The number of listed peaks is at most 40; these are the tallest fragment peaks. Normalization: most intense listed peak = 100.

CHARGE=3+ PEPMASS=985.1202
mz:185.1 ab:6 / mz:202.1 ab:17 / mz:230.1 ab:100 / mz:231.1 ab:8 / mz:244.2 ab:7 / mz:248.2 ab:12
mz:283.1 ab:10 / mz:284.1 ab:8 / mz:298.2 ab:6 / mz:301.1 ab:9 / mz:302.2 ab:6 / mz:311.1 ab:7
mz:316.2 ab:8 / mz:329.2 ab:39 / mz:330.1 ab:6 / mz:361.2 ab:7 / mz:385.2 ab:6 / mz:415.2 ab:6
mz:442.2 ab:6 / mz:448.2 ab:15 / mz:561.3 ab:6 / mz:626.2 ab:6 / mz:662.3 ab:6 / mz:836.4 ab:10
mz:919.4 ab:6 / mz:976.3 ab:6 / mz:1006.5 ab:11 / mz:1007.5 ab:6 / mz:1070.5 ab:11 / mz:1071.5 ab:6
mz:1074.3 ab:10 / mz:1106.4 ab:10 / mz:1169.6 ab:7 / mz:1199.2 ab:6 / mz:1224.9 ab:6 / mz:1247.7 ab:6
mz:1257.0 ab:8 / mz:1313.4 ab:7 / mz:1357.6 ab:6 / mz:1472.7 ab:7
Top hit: [+57.0215]-DGVLDSVTDQDSKDSTYSM[+15.9949]SSTLSLTK (confidence 0.35); D[+57.0215]GVLDSVTDQDSKDSTYSM[+15.9949]SSTLSLTK (confidence 0.05)
Measured neutral mass: 2952.339 Da
What each peak is for the leading candidate: {"248.2": "y2", "361.2": "y3", "448.2": "y4", "561.3": "y5", "662.3": "y6", "836.4": "y8", "1070.5": "y10", "1106.4": "y20²⁺", "1199.2": "y22²⁺", "1257.0": "y23²⁺", "1313.4": "y24²⁺", "230.1": "b2", "329.2": "b3", "442.2": "b4", "1247.7": "y23-H2O²⁺", "311.1": "b3-H2O", "626.2": "b6-H2O", "202.1": "a2", "301.1": "a3", "1071.5": "y10 isotope"}

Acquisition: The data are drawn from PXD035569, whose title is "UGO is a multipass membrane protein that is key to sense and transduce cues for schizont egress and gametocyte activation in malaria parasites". The specimen is from Plasmodium berghei ANKA. The sample: strain: ANKA; material: purified gametocytes; extract: co-immunoprecipitation, on-bead trypsin digest. The peptides come from proteins digested with trypsin. Spectra were acquired on Orbitrap Fusion Lumos. MS2 resolution: low (0.5 m/z tolerance).